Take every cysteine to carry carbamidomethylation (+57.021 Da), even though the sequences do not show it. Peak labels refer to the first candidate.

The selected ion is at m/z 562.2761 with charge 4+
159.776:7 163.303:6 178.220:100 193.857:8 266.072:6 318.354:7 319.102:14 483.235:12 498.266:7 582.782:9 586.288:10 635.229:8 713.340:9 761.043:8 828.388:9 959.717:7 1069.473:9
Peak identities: [(586.288, "y5"), (828.388, "y8 +QGG"), (483.235, "y9^2+ +H"), (713.340, "b7")]
What it could be:
  HAQTFGAK[+114.0429]QPTHQGGPAQDR (confidence 0.60)
  something unlisted (confidence 0.40)
Observed mass: 2245.075 Da

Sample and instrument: The sample analysed here came from Homo sapiens. Conditions of this sample: strain: HEK293T; material: cells; genotype: mysterin ATPase mutant (K2426A/K2775A) overexpression; extract: K-ε-GG ubiquitin remnant peptide enrichment. The protease used was trypsin. Mass spectrometer: Orbitrap Fusion Lumos. Fragmentation method: HCD.